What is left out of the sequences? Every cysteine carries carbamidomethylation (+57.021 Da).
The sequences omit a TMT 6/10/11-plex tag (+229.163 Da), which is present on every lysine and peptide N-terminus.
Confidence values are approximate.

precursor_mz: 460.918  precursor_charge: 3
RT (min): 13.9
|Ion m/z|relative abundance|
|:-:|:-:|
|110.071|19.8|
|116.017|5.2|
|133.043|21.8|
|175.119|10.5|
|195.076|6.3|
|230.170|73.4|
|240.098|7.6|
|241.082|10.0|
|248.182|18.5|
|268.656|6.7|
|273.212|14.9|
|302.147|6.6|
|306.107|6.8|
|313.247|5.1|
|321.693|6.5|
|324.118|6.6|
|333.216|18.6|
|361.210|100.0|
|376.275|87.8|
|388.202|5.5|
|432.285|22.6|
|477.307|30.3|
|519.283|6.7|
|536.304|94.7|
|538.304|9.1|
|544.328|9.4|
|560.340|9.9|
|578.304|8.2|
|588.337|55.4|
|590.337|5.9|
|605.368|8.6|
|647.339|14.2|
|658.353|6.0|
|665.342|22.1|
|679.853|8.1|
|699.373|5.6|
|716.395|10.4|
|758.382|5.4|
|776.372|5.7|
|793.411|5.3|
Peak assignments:
376.275 y1
536.304 y2
268.656 y2^2+
665.342 y3
793.411 y4
361.210 b1
588.337 b3
716.395 b4
519.283 y2-NH3
647.339 y3-H2O
388.202 y4-H2O^2+
699.373 b4-NH3
333.216 a1
432.285 a2
560.340 a3
133.043 imm. C(cam)
230.170 whole tag
Putative IDs:
1) MVQQECK [0.98]
Formula: C52[13C]8H103N13[15N]2O17S2; Calculated mass: 1379.7307 Da; Source protein: Afamin (AFM, P43652); Organism: Homo sapiens; Neutral mass: 1379.732 Da

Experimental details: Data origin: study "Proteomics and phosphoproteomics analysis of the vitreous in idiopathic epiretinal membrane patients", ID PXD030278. Organism: Homo sapiens. Sample conditions: material: vitreous humor. Proteolysis: trypsin. The measurements used Orbitrap Exploris 480 as the mass spectrometer and HCD for fragmentation.